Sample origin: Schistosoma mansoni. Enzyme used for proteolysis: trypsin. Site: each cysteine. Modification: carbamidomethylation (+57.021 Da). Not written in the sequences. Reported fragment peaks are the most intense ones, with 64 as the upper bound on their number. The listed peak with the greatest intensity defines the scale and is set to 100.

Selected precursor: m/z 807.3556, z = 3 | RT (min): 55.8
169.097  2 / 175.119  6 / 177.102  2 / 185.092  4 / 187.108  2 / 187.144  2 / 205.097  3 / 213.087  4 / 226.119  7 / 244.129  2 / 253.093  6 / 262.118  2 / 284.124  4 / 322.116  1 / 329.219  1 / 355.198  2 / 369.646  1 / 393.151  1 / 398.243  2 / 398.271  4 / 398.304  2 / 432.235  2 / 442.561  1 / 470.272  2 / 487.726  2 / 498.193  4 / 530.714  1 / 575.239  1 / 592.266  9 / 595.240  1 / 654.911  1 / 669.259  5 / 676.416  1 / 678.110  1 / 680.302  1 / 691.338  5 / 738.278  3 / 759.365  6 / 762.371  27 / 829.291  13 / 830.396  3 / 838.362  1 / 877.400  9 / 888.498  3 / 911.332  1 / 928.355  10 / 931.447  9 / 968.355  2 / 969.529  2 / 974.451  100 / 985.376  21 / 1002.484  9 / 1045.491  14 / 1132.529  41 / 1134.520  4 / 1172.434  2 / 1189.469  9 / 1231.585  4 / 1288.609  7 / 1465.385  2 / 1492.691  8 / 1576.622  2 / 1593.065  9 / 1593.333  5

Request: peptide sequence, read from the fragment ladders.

With m/z 807.3556 and charge 3+, the precursor has a neutral mass of 2419.045 Da.

Start at 19.018 (water plus a proton) and follow the y series from the C-terminus:
y1 175.119: +156.101 = R
y3 432.235: +257.116 = a mass that would fit A + W, or E + Q
y4 592.266: +160.031 = C(+57.02)
y5 691.338: +99.072 = V
y6 762.371: +71.033 = A
y7 877.400: +115.029 = D
y8 974.451: +97.051 = P
y9 1045.491: +71.040 = A
y10 1132.529: +87.038 = S
y11 1231.585: +99.056 = V
y12 1288.609: +57.024 = G
y14 1492.691: +204.082 = a mass that would fit F + G
Beyond the last y ion, up to the whole peptide (MH+): 927.36 = an unresolved gap

b series, N-terminal residue first, counted from a proton (1.007):
b2 253.093: +252.086 = a mass that would fit D + H
b 498.193: +245.100 = a mass that would fit M + N
b 669.259: +171.066 = a mass that would fit G + N
b 829.291: +160.032 = C(+57.02)
b 928.355: +99.064 = V
b 985.376: +57.021 = G
b 1189.469: +204.093 = a mass that would fit F + G

The complement of y 1288.609 lies 147.07 from b 985.376: F

These steps get as far as [252.086][245.100][171.066]CVGFGVSAPDAVC[257.116]R, leaving the gaps open.

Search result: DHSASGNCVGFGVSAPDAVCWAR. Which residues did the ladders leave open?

DH accounts for the 252.086 gap (calc. 252.086).
SAS accounts for the 245.100 gap (calc. 245.101).
GN accounts for the 171.066 gap (calc. 171.064).
WA accounts for the 257.116 gap (calc. 257.116).
The whole peptide comes to 2419.043 Da, against 2419.045 measured.

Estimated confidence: 99%
Peak assignments:
169.097 int AP
175.119 y1
177.102 int GF-CO
185.092 int PD-CO
205.097 int GF
213.087 int PD
253.093 b2
262.118 int GFG
284.124 int APD
322.116 b3-H2O
355.198 int VSAP
393.151 b4-H2O
432.235 y3
487.726 y8++
498.193 b5
575.239 y4-NH3
592.266 y4
595.240 b12++
669.259 b7
691.338 y5
762.371 y6
829.291 b8
877.400 y7
911.332 b9-NH3
928.355 b9
968.355 b10-NH3
974.451 y8
985.376 b10
1045.491 y9
1132.529 y10
1172.434 b12-NH3
1189.469 b12
1231.585 y11
1288.609 y12
1492.691 y14
Probably co-isolated: VSGIQTIDTNHEDMIHDAQLDYYGTTLATASSDHSVK, 5+, precursor 807.58. Ions: b2 187.108, b3 244.129, y4 470.272, y7 759.365, y8 830.396, y9 931.447, y10 1002.484